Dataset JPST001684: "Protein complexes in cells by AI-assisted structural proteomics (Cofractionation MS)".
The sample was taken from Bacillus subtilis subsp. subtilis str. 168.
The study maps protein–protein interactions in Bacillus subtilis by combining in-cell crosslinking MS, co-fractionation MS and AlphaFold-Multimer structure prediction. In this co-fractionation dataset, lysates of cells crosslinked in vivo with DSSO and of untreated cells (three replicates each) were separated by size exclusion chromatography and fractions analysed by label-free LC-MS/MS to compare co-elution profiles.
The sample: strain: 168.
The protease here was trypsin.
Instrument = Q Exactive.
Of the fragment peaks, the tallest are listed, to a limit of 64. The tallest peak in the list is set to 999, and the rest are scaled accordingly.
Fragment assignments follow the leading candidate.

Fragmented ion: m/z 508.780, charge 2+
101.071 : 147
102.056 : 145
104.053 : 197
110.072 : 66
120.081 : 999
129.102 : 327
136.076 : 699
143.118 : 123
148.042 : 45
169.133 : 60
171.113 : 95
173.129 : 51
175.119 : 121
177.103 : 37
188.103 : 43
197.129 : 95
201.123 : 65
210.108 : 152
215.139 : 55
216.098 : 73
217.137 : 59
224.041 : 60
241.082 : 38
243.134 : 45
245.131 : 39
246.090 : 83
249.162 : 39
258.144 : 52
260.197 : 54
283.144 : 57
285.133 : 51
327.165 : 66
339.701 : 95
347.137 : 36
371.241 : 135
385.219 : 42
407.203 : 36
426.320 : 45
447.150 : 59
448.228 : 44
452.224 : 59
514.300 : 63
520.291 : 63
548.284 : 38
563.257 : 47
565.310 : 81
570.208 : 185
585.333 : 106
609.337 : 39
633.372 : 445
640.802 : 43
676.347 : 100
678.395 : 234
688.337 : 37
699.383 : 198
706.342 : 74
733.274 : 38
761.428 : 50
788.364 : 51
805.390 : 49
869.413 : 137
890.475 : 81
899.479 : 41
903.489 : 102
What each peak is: 120.081 -> Imm-F; 143.118 -> a(2)+; 171.113 -> b(2)+; 175.119 -> y(1)+; 371.241 -> y(3)+; 514.300 -> y(4)+; 585.333 -> y(5)+; 699.383 -> y(6)+
Rank 1: LGFNAE[Methyl]PVR
Confidence: 75%
Runners-up: none of these [25%]
Observed mass: 1015.545 Da